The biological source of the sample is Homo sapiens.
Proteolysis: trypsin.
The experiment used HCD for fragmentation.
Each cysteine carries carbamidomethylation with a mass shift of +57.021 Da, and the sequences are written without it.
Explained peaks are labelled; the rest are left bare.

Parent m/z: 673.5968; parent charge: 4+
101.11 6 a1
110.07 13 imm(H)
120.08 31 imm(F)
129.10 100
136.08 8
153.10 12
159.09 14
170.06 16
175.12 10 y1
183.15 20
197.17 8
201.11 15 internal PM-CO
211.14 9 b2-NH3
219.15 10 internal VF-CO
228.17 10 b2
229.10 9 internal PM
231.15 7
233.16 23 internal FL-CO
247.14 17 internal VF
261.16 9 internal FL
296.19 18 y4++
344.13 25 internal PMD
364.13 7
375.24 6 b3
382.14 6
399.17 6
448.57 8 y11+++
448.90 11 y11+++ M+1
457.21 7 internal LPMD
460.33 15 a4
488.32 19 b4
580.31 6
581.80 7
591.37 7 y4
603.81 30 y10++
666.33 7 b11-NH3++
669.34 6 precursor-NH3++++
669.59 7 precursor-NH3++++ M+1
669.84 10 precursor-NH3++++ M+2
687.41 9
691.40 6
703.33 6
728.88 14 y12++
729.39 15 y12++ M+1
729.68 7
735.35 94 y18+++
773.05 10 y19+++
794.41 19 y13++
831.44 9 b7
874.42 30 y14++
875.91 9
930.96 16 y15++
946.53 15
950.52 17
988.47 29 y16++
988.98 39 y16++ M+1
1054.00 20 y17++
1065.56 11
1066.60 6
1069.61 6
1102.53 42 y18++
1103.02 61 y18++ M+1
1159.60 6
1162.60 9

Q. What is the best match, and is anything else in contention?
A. KVFLPMDICMLHGVSQEDFLRR, probability 99%

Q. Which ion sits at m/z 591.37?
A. m/z 591.37, ion y4, the last 4 residues (FLRR), charge 1+.

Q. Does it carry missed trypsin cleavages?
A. The chain stayed uncut after K1 and R21, which makes 2.

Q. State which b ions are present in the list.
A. b2, b3, b4 and b7.

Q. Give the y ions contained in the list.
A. y1, y4, y10, y11, y12, y13, y14, y15, y16, y17, y18 and y19.